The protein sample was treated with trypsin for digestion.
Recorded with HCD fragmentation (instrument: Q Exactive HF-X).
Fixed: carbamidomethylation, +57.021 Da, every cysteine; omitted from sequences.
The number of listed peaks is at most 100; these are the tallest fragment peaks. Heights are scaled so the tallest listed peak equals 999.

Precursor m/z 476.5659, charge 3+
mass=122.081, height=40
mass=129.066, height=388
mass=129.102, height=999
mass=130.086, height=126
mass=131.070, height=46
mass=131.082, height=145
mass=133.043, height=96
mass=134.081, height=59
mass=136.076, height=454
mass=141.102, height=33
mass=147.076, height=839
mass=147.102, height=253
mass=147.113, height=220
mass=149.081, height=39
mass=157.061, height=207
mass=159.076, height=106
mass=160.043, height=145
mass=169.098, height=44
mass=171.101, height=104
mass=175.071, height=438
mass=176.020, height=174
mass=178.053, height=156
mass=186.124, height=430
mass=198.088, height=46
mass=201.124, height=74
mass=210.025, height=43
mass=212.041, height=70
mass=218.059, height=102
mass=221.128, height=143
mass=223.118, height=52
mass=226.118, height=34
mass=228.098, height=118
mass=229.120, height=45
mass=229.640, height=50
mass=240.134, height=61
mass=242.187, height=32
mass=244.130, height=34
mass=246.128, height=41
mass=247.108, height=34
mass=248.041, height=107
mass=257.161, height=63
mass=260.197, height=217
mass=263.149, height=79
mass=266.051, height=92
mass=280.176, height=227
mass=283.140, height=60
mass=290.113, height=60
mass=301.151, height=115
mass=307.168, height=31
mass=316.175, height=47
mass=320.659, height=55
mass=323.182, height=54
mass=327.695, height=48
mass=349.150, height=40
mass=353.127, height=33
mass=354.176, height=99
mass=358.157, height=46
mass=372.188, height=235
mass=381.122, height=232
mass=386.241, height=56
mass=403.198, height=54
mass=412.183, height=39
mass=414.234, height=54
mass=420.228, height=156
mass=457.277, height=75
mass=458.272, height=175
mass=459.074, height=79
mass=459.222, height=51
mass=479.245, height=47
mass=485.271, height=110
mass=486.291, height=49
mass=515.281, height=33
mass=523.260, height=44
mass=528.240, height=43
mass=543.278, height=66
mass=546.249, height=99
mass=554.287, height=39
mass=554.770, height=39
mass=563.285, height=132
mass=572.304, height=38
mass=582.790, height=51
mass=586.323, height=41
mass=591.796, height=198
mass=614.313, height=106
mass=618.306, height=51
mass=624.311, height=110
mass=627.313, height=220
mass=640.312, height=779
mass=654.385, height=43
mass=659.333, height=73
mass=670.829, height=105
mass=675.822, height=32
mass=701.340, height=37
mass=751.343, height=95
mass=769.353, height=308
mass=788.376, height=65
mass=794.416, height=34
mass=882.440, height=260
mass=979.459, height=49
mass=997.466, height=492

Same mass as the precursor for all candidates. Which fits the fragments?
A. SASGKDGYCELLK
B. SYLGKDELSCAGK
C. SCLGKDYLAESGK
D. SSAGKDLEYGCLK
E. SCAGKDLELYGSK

Result: D, SSAGKDLEYGCLK. Totals of matched b and y ions: 9 for A, 2 for B, 3 for C, 16 for D and 2 for E.

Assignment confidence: high
Peak labels:
internal AG: 129.07
y1-18: 129.10
y1-17: 130.09
internal SA-28: 131.08
C(cam) immonium: 133.04
Y immonium: 136.08
a2: 147.08
y1: 147.11
b2-18: 157.06
internal SA: 159.08
b2: 175.07
internal GK: 186.12
internal DL-28: 201.12
internal GC: 218.06
b3-18: 228.10
internal DL: 229.12
y2-18: 242.19
internal KD: 244.13
internal AGK: 257.16
y2: 260.20
internal GKD: 301.15
y5^2: 320.66
internal AGKD: 372.19
internal YGC: 381.12
y3-17: 403.20
internal GKDL: 414.23
y3: 420.23
b6-18: 528.24
b6: 546.25
y9-17^2: 554.77
y9^2: 563.29
y10-18^2: 582.79
y10^2: 591.80
y11-18^2: 618.31
y11^2: 627.31
y5: 640.31
b7: 659.33
y12^2: 670.83
y6-18: 751.34
y6: 769.35
b8: 788.38
y7: 882.44
y8-18: 979.46
y8: 997.47